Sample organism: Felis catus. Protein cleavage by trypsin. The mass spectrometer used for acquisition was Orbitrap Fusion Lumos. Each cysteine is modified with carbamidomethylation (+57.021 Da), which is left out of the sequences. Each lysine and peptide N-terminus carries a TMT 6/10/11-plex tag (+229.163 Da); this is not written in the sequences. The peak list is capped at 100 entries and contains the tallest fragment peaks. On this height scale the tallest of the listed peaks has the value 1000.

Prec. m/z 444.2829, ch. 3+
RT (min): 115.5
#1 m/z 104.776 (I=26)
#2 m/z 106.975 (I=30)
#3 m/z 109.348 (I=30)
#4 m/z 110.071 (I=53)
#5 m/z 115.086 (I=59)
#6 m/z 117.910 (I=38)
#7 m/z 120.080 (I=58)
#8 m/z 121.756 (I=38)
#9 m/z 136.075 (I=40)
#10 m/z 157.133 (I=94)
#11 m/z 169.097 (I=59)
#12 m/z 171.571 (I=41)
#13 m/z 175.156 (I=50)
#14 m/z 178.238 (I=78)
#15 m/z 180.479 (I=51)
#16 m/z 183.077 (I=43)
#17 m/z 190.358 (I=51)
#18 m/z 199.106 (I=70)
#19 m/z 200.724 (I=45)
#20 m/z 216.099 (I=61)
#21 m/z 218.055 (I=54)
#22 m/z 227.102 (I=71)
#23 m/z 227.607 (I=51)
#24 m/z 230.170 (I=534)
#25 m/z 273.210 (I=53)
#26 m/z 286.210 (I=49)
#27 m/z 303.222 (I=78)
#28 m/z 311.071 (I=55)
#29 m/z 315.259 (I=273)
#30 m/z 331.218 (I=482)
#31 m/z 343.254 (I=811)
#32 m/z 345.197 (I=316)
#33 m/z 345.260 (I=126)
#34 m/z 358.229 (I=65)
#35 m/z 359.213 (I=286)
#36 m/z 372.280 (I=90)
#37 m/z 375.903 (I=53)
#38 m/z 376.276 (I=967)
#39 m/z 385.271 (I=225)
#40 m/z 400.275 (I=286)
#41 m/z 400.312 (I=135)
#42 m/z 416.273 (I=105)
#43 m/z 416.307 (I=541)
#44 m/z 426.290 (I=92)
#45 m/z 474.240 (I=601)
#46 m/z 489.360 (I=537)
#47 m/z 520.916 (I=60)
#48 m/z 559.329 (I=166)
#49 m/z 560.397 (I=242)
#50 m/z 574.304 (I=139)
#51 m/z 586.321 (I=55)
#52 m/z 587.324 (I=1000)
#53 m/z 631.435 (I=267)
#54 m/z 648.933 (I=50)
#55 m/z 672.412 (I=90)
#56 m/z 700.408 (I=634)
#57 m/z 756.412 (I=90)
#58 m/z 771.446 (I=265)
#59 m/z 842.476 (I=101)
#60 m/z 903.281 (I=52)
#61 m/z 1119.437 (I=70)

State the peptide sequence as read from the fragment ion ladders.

The 3+ precursor ion, m/z 444.2829, has neutral mass 1329.827 Da.

y ions: C-terminus first, starting mass water plus a proton (19.018):
y1 376.276: +357.258 = K(+229.16)
y2 489.360: +113.084 = L/I
y3 560.397: +71.037 = A
y4 631.435: +71.038 = A
Interval from the last y ion to the full peptide (MH+): 699.40 = a gap (residues unknown)

The b ions, taken from the N-terminus, build up from a proton (1.007):
b1 345.197: +344.190 = D with the terminal +229.16
b2 474.240: +129.043 = E
b3 587.324: +113.084 = L/I
b4 700.408: +113.084 = L/I
b5 771.446: +71.038 = A
b6 842.476: +71.030 = A
From: last b ion; to: whole peptide (MH+ - H2O); difference: 470.35 = a gap consistent with K(+229.16) + L/I

DELLAAIK, calculated mass 1329.827 Da, is the peptide that was matched. Telling L from I takes more than these masses.

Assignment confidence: firm
Fragment annotation: 587.324 (b_3) | 376.276 (y_1) | 700.408 (b_4) | 474.240 (b_2) | 489.360 (y_2) | 230.170 (intact tag) | 345.197 (b_1) | 631.435 (y_4) | 771.446 (b_5) | 560.397 (y_3) | 559.329 (a_3) | 842.476 (b_6) | 672.412 (a_4)